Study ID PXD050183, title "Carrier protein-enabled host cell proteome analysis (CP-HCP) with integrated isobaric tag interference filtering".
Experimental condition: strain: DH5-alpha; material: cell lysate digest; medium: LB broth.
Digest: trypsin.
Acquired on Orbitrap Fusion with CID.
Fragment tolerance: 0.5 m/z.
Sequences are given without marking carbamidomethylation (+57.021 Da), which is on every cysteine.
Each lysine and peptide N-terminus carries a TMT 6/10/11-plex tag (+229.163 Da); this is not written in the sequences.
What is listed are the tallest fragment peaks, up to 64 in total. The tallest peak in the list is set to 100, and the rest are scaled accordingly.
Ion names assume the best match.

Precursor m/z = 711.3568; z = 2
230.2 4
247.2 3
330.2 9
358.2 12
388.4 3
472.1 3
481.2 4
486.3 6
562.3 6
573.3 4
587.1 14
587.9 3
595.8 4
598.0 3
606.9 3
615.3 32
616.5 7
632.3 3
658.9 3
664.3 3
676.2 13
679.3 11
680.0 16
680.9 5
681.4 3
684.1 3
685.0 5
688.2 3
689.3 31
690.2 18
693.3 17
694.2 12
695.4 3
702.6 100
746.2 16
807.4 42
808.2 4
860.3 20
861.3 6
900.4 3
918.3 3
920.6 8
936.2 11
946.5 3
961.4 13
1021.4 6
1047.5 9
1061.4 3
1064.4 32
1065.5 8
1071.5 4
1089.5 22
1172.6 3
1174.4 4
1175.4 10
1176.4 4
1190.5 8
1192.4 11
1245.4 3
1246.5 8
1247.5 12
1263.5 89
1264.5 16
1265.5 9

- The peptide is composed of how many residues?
  Peptide length = 10 residues.

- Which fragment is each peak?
  - 562.3: y5
- 676.2: y6 +N
- 807.4: y7 +M
- 936.2: y8 +E
- 1064.4: y9 +Q
- 358.2: b1 +Q
- 486.3: b2 +Q
- 615.3: b3 +E
- 746.2: b4 +M
- 860.3: b5 +N
- 961.4: b6 +T
- 1089.5: b7 +Q
- 1190.5: b8 +T
- 1247.5: b9 +G
- 918.3: y8-18
- 1047.5: y9-17
- 1071.5: b7-18
- 1172.6: b8-18
- 330.2: a1
- 702.6: parent-18^2+
- 808.2: y7 13C
- 861.3: b5 13C
- 1065.5: y9 13C

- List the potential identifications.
  QQEMNTQTGR (secure)

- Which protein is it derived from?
  D-aminoacyl-tRNA deacylase (dtd, P0A6M6), residues 115 to 124.